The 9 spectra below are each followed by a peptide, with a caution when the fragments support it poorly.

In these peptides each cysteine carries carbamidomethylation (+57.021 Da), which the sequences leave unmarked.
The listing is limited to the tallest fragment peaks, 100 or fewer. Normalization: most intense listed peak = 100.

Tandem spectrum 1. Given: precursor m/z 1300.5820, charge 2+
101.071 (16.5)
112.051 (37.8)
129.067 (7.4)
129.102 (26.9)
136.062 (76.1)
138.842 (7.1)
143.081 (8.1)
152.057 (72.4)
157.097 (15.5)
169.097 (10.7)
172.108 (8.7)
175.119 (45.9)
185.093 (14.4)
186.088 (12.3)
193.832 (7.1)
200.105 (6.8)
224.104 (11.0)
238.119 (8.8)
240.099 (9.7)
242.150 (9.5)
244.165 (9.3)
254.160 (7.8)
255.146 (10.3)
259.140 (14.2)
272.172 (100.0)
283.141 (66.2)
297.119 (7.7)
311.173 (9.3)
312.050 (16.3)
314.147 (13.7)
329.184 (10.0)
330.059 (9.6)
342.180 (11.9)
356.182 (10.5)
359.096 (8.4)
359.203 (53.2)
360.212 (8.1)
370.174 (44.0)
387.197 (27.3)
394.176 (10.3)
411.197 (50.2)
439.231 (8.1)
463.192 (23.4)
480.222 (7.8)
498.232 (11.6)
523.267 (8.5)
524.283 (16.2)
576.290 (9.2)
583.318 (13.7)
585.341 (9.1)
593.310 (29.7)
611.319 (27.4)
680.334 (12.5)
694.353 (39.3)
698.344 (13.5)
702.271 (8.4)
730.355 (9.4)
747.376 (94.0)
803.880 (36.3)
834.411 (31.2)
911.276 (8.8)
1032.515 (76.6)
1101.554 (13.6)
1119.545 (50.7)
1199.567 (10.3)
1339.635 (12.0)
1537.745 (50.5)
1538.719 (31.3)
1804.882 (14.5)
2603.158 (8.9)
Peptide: SPGQQLSPTS[Phospho]PTGYSPTSPQYSPR [strong]
Share of listed intensity explained: 64% | From protein: DNA-directed RNA polymerase subunit (NCU02103, Q7SDN0) | Protein positions: 1716-1739 | Stretches of unproven order: S1-P2, G3-Q4, P8-S10, P11-T12, G13-Y14, P16-T17, P19-Y21
Peak assignments: 175.119 y1+ | 272.172 y2+ | 359.203 y3+ | 747.376 y6+ | 834.411 y7+ | 1032.515 y9+ | 1119.545 y10+ | 1339.635 y12+ | 1537.745 y14+ | 185.093 b2+ | 370.174 b4+ | 498.232 b5+ | 611.319 b6+ | 698.344 b7+ | 254.160 y2-H2O+ | 255.146 y2-NH3+ | 342.180 y3-NH3+ | 730.355 y6-NH3+ | 1101.554 y10-H2O+ | 803.880 y15-H3PO4++ | 1804.882 y17-H3PO4+ | 224.104 b3-H2O+ | 480.222 b5-H2O+ | 593.310 b6-H2O+ | 680.334 b7-H2O+ | 157.097 a2+ | 583.318 a6+ | 186.088 internal-GQ | 242.150 internal-QL | 283.141 internal-PGQ | 311.173 internal-QLS-H2O | 314.147 internal-GQQ | 329.184 internal-QLS | 411.197 internal-PGQQ | 524.283 internal-PGQQL | 101.071 imm Q

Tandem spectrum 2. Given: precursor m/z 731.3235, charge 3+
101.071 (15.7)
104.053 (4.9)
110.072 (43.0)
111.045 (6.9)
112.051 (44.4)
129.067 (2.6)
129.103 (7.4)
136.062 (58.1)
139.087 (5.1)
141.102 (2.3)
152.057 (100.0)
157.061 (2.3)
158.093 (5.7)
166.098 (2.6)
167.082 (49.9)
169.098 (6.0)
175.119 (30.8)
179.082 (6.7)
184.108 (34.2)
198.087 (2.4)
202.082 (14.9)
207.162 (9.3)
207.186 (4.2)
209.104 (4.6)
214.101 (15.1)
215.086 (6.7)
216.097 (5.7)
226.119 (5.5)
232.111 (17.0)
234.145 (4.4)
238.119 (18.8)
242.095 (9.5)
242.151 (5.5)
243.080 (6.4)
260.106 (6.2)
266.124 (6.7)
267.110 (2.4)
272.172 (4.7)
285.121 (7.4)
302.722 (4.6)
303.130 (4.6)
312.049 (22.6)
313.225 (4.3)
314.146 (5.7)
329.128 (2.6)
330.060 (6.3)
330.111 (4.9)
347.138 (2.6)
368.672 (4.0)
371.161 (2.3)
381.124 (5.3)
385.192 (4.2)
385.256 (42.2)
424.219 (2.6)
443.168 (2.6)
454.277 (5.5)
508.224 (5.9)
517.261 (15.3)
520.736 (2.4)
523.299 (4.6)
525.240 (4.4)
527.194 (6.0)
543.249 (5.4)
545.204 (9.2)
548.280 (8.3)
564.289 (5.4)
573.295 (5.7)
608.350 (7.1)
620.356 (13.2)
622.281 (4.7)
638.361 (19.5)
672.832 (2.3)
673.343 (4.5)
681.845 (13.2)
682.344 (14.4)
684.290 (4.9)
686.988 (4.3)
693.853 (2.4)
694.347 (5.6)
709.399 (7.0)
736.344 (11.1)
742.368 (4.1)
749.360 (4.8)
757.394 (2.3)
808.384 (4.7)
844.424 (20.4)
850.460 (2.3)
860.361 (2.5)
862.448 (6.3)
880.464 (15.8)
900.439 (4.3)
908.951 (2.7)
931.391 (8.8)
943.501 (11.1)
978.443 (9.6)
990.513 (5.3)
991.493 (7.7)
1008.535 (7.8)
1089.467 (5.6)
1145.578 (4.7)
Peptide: QMSNTQSTAHQGNAPSS[Phospho]PLR [strong]; or QMSNTQSTAHQGNAPS[Phospho]SPLR [very weak]
Share of listed intensity explained: 32% | From protein: DNA replication licensing factor MCM4 (NCU02539, Q7SHS5) | Protein positions: 66-85 | Stretches of unproven order: Q1-M2, N4-A9, H10-Q11, G12-A14, P15-S17, P18-L19
Peak assignments (top candidate): 175.119 y1+ | 385.256 y3+ | 736.344 y6+ | 368.672 y6++ | 978.443 y9+ | 622.281 y11++ | 260.106 b2+ | 347.138 b3+ | 158.093 y1-NH3+ | 454.277 y4-H3PO4+ | 638.361 y6-H3PO4+ | 709.399 y7-H3PO4+ | 880.464 y9-H3PO4+ | 1089.467 y10-NH3+ | 1145.578 y11-H3PO4+ | 573.295 y11-H3PO4++ | 242.095 b2-H2O+ | 243.080 b2-NH3+ | 329.128 b3-H2O+ | 330.111 b3-NH3+ | 443.168 b4-H2O+ | 545.204 b5-NH3+ | 860.361 b8-H2O+ | 931.391 b9-H2O+ | 684.290 b13-H2O++ | 101.071 a1+ | 232.111 a2+ | 285.121 internal-SNT-H2O | 303.130 internal-SNT | 104.053 imm M | 110.072 imm H

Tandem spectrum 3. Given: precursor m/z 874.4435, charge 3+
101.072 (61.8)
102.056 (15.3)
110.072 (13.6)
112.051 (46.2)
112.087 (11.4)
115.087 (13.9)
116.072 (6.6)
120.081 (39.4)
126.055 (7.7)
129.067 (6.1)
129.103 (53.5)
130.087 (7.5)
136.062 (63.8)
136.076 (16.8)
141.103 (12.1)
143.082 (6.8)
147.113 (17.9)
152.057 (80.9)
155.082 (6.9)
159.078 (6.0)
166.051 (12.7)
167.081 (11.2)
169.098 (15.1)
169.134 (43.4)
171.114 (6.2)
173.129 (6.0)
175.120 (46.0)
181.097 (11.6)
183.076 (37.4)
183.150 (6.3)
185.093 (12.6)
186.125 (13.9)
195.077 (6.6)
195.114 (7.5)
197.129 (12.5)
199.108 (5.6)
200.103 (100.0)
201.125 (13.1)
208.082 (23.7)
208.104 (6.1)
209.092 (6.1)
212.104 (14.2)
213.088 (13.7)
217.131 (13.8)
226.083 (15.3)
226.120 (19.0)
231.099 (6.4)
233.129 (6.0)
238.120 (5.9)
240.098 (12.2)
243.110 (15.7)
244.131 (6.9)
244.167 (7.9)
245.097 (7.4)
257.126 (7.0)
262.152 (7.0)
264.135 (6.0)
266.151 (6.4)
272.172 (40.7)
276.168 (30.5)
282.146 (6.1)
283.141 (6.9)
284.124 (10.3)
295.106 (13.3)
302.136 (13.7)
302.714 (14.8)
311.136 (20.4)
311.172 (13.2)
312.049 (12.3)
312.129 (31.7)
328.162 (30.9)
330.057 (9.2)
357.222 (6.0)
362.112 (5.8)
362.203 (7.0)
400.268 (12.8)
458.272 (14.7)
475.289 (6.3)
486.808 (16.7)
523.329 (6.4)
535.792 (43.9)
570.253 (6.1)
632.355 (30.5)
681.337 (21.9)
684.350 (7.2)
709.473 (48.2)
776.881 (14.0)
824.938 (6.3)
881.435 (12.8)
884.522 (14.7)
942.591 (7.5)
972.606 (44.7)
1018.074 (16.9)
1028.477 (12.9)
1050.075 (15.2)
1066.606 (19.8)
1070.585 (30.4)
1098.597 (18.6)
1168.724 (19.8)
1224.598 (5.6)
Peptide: AQQPPPSSSQTVM[Oxidation]PVPPS[Phospho]PVIRPK [strong]
Share of listed intensity explained: 34% | From protein: non-specific serine/threonine protein kinase (stk-31, Q7S6A6) | Protein positions: 564-587 | Stretches of unproven order: A1-Q2, P4-V15, P16-S18, P19-I21
Peak assignments: 147.113 y1+ | 244.167 y2+ | 400.268 y3+ | 709.473 y6+ | 1070.585 y9+ | 535.792 y9++ | 200.103 b2+ | 328.162 b3+ | 129.103 y1-H2O+ | 130.087 y1-NH3+ | 972.606 y9-H3PO4+ | 486.808 y9-H3PO4++ | 1168.724 y11-H3PO4+ | 1050.075 y20-H3PO4++ | 1098.597 y21-H3PO4++ | 183.076 b2-NH3+ | 311.136 b3-NH3+ | 264.135 internal-PPS-H2O | 282.146 internal-PPS | 362.112 internal-PPS[Phospho] | 101.072 imm Q | 112.087 imm R-NH3

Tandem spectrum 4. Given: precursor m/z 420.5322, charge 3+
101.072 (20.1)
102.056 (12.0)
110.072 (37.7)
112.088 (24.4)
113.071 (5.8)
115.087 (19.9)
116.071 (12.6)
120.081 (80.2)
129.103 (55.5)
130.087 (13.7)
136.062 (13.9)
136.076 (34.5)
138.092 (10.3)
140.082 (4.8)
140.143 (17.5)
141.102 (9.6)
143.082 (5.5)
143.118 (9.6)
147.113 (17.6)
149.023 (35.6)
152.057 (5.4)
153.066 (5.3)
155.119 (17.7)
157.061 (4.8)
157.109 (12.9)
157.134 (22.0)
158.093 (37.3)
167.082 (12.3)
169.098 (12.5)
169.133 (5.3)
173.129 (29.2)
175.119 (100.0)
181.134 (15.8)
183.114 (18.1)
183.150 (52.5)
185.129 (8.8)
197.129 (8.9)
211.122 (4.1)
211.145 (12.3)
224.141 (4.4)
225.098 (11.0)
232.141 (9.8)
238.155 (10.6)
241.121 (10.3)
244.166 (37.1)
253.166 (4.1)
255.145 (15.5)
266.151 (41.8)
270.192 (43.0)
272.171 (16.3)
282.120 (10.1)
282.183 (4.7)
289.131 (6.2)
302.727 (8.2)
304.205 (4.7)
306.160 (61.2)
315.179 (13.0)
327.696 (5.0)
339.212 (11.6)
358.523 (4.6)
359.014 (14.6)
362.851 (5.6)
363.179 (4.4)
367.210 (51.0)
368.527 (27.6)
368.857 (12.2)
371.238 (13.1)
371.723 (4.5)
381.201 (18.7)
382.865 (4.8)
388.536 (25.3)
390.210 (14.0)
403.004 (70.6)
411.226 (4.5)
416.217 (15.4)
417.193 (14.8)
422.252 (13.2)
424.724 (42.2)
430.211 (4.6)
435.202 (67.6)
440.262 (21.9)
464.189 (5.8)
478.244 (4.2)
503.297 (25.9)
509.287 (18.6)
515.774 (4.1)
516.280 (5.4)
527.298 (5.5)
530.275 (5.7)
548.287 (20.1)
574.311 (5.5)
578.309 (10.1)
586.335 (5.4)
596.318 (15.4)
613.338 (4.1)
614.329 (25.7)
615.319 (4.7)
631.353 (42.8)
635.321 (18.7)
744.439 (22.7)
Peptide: RLS[Phospho]TSSIEMR [weak]; or RLSTS[Phospho]SIEMR [very weak]; or RLST[Phospho]SSIEMR [very weak]
From protein: Sucrose transporter (NCU09321, Q7SDF0) | Protein positions: 438-447
Peak assignments (top candidate): 175.119 y1+ | 306.160 y2+ | 435.202 y3+ | 548.287 y4+ | 635.321 y5+ | 270.192 b2+ | 157.109 y1-H2O+ | 158.093 y1-NH3+ | 289.131 y2-NH3+ | 417.193 y3-H2O+ | 530.275 y4-H2O+ | 253.166 b2-NH3+ | 339.212 b3-H3PO4+ | 440.262 b4-H3PO4+ | 527.298 b5-H3PO4+ | 614.329 b6-H3PO4+ | 102.056 imm E | 112.088 imm R-NH3

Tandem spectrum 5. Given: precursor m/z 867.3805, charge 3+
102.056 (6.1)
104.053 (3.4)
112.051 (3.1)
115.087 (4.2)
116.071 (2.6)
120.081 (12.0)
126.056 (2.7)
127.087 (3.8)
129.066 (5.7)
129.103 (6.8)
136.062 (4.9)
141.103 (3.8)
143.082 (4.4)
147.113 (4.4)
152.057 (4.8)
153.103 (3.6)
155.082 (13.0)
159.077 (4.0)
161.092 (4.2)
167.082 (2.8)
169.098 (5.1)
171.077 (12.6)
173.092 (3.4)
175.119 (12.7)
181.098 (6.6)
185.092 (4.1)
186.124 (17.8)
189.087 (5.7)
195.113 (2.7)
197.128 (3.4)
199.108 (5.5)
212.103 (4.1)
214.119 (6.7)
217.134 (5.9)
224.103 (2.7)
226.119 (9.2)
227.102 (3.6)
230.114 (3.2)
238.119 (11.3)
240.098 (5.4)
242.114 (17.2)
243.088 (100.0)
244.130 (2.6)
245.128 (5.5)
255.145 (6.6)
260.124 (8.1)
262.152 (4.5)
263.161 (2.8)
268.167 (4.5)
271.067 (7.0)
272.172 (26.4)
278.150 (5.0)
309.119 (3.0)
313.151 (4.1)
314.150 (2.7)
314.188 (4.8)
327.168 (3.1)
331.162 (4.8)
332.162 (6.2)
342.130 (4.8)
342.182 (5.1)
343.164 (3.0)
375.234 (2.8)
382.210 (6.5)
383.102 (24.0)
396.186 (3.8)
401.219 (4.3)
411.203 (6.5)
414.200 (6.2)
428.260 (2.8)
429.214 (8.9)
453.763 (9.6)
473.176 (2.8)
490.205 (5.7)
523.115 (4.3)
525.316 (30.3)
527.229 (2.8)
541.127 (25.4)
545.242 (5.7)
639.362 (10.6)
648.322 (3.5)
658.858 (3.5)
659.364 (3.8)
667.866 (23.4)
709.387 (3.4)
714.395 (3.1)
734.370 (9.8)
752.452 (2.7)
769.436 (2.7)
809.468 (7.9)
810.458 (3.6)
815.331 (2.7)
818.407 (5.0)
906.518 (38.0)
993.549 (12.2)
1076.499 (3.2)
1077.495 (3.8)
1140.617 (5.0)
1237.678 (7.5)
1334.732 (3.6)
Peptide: TSAATMSS[Phospho]NPGT[Phospho]PPFSPGLNPGVPR [weak]; or TSAATMS[Phospho]SNPGT[Phospho]PPFSPGLNPGVPR [very weak]; or TSAAT[Phospho]MSSNPGT[Phospho]PPFSPGLNPGVPR [very weak]
From protein: DUF1688-domain-containing protein (NCU01240, V5IMX0) | Protein positions: 48-72
Peak assignments (top candidate): 175.119 y1+ | 272.172 y2+ | 186.124 y3++ | 428.260 y4+ | 525.316 y5+ | 263.161 y5++ | 639.362 y6+ | 809.468 y8+ | 906.518 y9+ | 453.763 y9++ | 993.549 y10+ | 1140.617 y11+ | 1237.678 y12+ | 1334.732 y13+ | 667.866 y13++ | 189.087 b2+ | 260.124 b3+ | 331.162 b4+ | 255.145 y2-NH3+ | 658.858 y13-H2O++ | 709.387 y14-H3PO4++ | 171.077 b2-H2O+ | 242.114 b3-H2O+ | 313.151 b4-H2O+ | 414.200 b5-H2O+ | 545.242 b6-H2O+ | 161.092 a2+ | 115.087 internal-AA-CO | 127.087 internal-PG-CO | 143.082 internal-AA | 155.082 internal-PG | 159.077 internal-SA | 167.082 internal-SP-H2O | 173.092 internal-AT | 185.092 internal-SP | 195.113 internal-PP | 197.128 internal-VP | 212.103 internal-NP | 217.134 internal-PF-CO | 226.119 internal-AAT-H2O | 230.114 internal-SAA | 244.130 internal-AAT | 245.128 internal-PF | 268.167 internal-PGL | 314.150 internal-PFS-H2O | 332.162 internal-PFS | 342.182 internal-PPF | 382.210 internal-PGLN | 429.214 internal-PPFS | 104.053 imm M | 120.081 imm F | 659.364 y13-H2O++ isotope

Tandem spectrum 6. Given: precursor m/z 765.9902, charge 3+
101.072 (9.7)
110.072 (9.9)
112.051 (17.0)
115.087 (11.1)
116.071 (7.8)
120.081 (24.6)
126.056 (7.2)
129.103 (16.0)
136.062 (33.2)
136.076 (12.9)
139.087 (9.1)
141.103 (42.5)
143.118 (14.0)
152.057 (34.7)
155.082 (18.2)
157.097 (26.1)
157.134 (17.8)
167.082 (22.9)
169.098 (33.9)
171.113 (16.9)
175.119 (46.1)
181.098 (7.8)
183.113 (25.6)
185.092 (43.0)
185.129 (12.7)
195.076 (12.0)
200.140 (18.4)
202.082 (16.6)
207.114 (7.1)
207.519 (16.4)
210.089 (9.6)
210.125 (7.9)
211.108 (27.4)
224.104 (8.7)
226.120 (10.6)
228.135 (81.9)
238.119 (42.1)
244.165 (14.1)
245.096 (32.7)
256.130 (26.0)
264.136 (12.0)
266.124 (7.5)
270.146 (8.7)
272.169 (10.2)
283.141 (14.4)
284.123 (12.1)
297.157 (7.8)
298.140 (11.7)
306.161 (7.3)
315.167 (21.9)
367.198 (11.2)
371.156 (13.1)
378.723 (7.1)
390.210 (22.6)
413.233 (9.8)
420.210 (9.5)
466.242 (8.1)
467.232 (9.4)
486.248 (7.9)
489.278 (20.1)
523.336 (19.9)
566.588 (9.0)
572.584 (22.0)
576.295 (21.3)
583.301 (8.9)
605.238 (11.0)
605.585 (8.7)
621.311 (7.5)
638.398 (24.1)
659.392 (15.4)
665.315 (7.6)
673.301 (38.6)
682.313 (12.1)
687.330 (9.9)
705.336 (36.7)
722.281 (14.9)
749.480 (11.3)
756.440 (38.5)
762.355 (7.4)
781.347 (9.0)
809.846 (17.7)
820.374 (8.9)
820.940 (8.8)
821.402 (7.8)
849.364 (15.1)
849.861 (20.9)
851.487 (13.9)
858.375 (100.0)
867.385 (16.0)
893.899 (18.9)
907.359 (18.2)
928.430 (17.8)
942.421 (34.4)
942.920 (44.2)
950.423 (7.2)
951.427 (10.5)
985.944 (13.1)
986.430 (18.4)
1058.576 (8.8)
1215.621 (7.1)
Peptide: LNSPAPGTDGRNS[Phospho]EDEGVNMR [strong]
Share of listed intensity explained: 39% | From protein: Conserved oligomeric Golgi complex subunit 4 (NCU11246, A7UW80) | Protein positions: 441-461 | Stretches of unproven order: L1-N2, P4-A5, P6-D9, G10-E14, G17-V18
Peak assignments: 175.119 y1+ | 306.161 y2+ | 420.210 y3+ | 576.295 y5+ | 705.336 y6+ | 820.374 y7+ | 722.281 y12++ | 907.359 y16++ | 228.135 b2+ | 315.167 b3+ | 687.330 y6-H2O+ | 673.301 y12-H3PO4++ | 781.347 y14-H3PO4++ | 809.846 y15-H3PO4++ | 858.375 y16-H3PO4++ | 893.899 y17-H3PO4++ | 942.421 y18-H3PO4++ | 985.944 y19-H3PO4++ | 210.125 b2-H2O+ | 211.108 b2-NH3+ | 297.157 b3-H2O+ | 298.140 b3-NH3+ | 200.140 a2+ | 226.120 internal-APG | 238.119 internal-SPA-H2O | 256.130 internal-SPA | 371.156 internal-PGTD | 942.920 y18-H3PO4++ isotope

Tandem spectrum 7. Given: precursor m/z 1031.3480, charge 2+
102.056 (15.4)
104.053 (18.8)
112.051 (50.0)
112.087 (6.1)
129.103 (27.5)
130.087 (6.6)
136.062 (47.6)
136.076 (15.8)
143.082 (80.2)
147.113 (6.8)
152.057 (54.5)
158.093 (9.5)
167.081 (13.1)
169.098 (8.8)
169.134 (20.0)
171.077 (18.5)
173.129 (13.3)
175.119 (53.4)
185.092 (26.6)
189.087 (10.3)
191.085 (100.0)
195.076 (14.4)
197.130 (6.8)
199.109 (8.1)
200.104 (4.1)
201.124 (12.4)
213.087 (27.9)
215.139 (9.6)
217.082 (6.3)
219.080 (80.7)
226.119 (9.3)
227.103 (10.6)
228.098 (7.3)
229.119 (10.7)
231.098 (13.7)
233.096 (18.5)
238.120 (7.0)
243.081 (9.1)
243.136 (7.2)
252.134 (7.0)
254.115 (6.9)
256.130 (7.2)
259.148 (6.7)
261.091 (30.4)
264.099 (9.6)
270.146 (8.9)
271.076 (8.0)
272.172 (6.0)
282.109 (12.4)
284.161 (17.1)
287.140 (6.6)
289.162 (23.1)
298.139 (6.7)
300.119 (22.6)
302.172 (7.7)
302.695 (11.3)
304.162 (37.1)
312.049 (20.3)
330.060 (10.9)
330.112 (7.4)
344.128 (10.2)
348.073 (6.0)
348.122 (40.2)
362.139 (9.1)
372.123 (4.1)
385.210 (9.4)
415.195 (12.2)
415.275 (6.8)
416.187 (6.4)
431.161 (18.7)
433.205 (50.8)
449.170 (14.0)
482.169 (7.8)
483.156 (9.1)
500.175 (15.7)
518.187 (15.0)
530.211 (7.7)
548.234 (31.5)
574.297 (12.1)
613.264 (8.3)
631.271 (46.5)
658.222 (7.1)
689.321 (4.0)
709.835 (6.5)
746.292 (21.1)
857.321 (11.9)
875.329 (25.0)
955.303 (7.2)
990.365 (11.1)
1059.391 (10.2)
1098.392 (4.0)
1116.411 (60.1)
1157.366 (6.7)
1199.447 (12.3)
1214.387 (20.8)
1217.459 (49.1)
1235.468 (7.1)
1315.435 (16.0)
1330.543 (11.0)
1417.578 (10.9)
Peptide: SMETSLTGS[Phospho]DEDT[Phospho]DEER [strong]; or SMETSLT[Phospho]GSDEDT[Phospho]DEER [very weak]
Share of listed intensity explained: 39% | From protein: CBM21 domain-containing protein (NCU08779, U9W3Q8) | Protein positions: 227-243 | Stretches of unproven order: S1-M2, S5-T13
Peak assignments (top candidate): 175.119 y1+ | 304.162 y2+ | 433.205 y3+ | 548.234 y4+ | 219.080 b2+ | 348.122 b3+ | 449.170 b4+ | 158.093 y1-NH3+ | 415.195 y3-H2O+ | 746.292 y6-H3PO4+ | 955.303 y7-H2O+ | 990.365 y8-H3PO4+ | 1157.366 y9-H3PO4+ | 1214.387 y10-H3PO4+ | 658.222 y11-H3PO4++ | 330.112 b3-H2O+ | 431.161 b4-H2O+ | 518.187 b5-H2O+ | 631.271 b6-H2O+ | 1235.468 b12-H3PO4+ | 1315.435 b12-H2O+ | 191.085 a2+ | 284.161 internal-TSL-H2O | 302.172 internal-TSL | 344.128 internal-MET-H2O | 362.139 internal-MET | 102.056 imm E | 104.053 imm M | 112.087 imm R-NH3

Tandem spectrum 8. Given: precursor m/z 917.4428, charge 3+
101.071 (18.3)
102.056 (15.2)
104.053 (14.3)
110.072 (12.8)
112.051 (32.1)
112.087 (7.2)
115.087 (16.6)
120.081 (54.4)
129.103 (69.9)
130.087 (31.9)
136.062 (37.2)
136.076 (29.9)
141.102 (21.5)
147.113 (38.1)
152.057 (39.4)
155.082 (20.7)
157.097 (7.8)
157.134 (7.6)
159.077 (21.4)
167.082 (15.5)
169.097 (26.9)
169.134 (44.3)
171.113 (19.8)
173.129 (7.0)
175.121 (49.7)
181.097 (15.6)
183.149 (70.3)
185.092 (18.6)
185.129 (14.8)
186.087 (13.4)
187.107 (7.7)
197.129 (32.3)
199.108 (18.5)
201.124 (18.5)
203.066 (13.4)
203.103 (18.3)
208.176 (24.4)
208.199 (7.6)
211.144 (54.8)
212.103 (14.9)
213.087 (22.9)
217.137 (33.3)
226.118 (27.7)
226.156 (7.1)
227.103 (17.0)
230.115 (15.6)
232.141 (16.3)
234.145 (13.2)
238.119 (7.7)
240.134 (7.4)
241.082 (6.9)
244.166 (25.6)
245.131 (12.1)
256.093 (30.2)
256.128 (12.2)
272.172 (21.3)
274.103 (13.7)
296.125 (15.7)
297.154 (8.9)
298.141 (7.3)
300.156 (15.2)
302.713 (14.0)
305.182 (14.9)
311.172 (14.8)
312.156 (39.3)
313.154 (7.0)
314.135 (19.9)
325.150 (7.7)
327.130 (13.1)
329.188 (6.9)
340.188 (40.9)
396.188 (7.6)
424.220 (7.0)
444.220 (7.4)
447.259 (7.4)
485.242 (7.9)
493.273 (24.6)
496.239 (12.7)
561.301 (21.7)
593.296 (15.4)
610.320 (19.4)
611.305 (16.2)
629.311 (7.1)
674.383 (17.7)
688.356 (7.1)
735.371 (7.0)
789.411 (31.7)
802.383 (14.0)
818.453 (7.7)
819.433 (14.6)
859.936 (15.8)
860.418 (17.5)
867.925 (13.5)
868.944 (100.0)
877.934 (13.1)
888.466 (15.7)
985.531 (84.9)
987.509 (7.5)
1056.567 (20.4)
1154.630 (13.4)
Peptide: TTPDTIS[Phospho]PGTSVLADSAAPVDINAAASK [weak]; or TTPDTISPGTSVLADS[Phospho]AAPVDINAAASK [very weak]; or TTPDTISPGTS[Phospho]VLADSAAPVDINAAASK [very weak]
From protein: Dual specificity phosphatase (NCU08995, U9WH41) | Protein positions: 297-324
Peak assignments (top candidate): 147.113 y1+ | 234.145 y2+ | 305.182 y3+ | 447.259 y5+ | 561.301 y6+ | 674.383 y7+ | 789.411 y8+ | 985.531 y10+ | 493.273 y10++ | 1056.567 y11+ | 203.103 b2+ | 300.156 b3+ | 629.311 b6+ | 129.103 y1-H2O+ | 130.087 y1-NH3+ | 185.092 b2-H2O+ | 611.305 b6-H2O+

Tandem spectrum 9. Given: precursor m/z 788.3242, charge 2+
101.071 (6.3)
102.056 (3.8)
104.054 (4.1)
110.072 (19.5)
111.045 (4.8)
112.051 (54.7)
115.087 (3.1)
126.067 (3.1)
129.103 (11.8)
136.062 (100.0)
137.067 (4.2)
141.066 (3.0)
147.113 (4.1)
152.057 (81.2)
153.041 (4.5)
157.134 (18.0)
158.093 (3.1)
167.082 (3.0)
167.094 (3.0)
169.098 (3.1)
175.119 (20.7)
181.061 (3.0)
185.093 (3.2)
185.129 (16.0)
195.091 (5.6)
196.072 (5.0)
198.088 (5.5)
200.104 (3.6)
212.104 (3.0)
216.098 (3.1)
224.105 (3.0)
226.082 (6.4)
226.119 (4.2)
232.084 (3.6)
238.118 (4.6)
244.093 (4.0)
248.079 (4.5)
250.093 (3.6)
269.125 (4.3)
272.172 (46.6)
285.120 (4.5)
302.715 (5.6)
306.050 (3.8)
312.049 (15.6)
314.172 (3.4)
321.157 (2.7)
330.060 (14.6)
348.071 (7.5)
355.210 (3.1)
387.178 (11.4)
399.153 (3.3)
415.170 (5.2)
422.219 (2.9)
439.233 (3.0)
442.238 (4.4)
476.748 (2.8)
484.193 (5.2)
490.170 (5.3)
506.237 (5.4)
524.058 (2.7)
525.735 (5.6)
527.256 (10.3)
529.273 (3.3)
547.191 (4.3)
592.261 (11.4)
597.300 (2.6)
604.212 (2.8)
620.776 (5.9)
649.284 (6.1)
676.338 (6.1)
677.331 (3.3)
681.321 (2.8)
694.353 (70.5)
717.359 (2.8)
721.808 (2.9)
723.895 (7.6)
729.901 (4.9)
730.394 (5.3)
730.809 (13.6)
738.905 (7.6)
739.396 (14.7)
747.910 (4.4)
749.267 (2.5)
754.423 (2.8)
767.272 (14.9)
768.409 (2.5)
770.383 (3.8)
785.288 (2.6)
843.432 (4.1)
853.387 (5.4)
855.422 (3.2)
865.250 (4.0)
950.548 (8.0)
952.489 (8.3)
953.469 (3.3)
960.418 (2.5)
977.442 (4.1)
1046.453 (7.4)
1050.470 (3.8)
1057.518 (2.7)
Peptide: ALENPS[Phospho]ASTTAT[Phospho]PR [weak]; or ALENPSAS[Phospho]TTAT[Phospho]PR [very weak]; or ALENPSAST[Phospho]TAT[Phospho]PR [very weak]
Peak assignments (top candidate): 175.119 y1+ | 272.172 y2+ | 185.129 b2+ | 314.172 b3+ | 158.093 y1-NH3+ | 355.210 y3-H3PO4+ | 1050.470 y10-H3PO4+ | 525.735 y10-H3PO4++ | 157.134 a2+ | 102.056 imm E

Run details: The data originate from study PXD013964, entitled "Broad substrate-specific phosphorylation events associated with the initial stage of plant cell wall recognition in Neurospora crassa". The sample analysed here came from Neurospora crassa. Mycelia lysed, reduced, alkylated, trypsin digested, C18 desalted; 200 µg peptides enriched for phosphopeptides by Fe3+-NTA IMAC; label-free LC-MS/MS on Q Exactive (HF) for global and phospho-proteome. Digestion was done with trypsin.